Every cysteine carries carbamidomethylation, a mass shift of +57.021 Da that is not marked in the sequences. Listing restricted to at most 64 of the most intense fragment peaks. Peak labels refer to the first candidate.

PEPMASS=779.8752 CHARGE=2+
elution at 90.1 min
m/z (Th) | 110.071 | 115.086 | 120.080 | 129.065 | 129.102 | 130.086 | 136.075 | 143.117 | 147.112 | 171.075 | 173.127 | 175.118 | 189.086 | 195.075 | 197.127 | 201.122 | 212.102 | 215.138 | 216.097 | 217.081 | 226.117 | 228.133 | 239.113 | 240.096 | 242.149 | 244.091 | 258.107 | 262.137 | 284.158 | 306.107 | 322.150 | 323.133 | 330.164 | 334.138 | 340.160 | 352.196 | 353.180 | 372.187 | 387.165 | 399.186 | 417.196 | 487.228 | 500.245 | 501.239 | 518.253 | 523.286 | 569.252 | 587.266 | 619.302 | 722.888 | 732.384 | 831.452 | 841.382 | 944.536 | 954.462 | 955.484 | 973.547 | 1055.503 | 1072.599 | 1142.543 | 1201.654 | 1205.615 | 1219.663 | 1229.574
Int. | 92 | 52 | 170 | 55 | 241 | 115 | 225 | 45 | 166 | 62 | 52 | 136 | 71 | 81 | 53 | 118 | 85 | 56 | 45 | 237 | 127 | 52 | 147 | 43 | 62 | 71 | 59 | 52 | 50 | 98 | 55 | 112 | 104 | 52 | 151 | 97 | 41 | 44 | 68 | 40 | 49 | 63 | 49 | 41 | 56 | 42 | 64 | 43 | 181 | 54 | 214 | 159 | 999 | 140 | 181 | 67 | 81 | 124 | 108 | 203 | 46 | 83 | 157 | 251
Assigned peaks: imm(Y) (136.075) | y1 (175.118) | a2 (189.086) | b2 (217.081) | b3 (330.164) | b4-H2O (399.186) | b4 (417.196) | b6-H2O (587.266) | y7 (841.382) | y8 (954.462) | y9 (1055.503) | y10 (1142.543) | y11 (1229.574)
Likeliest peptide: TDLSSTLPSMTYSR
P(correct): 99%
Next best: -
Theoretical neutral mass: 1557.7345 Da
Share of listed intensity explained: 37%
Cleavages seen: 7 of 13
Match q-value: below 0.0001
Protein match: Nucleoporin 205 (NUP205, A0A671U7X7)
Position in protein: 1773-1786
Neutral mass: 1557.736 Da
Order not shown by the fragments: T1-D2, P8-S13

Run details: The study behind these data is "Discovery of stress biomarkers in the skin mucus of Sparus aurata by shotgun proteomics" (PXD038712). Species of origin: Sparus aurata. Sample conditions: material: skin mucus; treatment: hypoxia. For digestion, trypsin was used. Instrument: Q Exactive.